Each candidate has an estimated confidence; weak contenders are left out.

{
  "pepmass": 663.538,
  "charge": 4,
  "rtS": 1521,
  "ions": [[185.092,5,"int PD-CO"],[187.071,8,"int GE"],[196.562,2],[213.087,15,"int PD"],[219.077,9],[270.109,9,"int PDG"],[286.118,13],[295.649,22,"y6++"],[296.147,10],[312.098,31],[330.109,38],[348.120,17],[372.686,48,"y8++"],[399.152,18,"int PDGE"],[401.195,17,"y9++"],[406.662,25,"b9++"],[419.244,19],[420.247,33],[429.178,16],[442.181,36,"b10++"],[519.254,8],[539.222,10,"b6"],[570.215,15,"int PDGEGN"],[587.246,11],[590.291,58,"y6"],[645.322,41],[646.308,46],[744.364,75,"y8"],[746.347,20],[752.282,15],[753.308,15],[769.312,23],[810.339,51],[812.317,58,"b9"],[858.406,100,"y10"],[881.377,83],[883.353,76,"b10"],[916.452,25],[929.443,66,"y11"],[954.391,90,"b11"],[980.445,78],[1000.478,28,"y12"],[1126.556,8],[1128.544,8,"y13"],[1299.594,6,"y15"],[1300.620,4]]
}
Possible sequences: {"ASHGEGSGEAAPDGEGNQAAGGPGPGSSSR": "90%"}
Matched intensity: 56%; Source protein: Flt3-interacting zinc finger protein 1 (Fiz1, Q9WTJ4); Organism: Mus musculus; Observed mass: 2650.123 Da; Order not shown by the fragments: A1-G6, S7-E9, P12-E15, G16-N17, P23-G24, P25-R30

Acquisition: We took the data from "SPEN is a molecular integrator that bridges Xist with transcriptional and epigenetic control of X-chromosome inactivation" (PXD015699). The material is from Mus musculus. The sample: material: nuclear extract; extract: GFP-trap immunoprecipitate. The protein sample was treated with trypsin for digestion. The instrument was Q Exactive HF-X, and the fragmentation method was HCD.